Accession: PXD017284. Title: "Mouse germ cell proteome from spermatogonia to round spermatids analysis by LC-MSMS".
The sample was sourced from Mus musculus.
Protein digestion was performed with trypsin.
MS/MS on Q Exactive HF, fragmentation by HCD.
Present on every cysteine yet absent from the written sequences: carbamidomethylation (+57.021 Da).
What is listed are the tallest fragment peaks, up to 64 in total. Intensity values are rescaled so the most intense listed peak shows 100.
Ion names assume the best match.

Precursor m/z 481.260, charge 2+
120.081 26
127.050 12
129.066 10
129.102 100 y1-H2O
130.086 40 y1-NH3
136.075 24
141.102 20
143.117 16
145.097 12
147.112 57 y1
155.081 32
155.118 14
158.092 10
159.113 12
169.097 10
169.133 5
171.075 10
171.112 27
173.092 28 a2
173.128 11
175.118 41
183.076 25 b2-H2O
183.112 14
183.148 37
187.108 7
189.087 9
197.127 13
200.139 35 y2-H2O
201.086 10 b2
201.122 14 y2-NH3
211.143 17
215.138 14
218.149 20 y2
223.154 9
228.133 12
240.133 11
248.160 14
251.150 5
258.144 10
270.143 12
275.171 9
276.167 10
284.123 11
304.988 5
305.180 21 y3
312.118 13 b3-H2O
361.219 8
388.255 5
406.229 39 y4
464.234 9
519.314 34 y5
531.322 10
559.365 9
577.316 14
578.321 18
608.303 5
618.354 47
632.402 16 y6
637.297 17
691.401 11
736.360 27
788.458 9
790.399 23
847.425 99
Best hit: EAELLTSAK - secure
Mods: none
Monoisotopic mass: 960.5128 Da
Bonds covered: 7 of 8
Protein: Mitotic checkpoint serine/threonine-protein kinase BUB1 beta (Bub1b, Q9Z1S0)
Taxon: Mus musculus
Observed mass: 960.505 Da
Order not shown by the fragments: E1-A2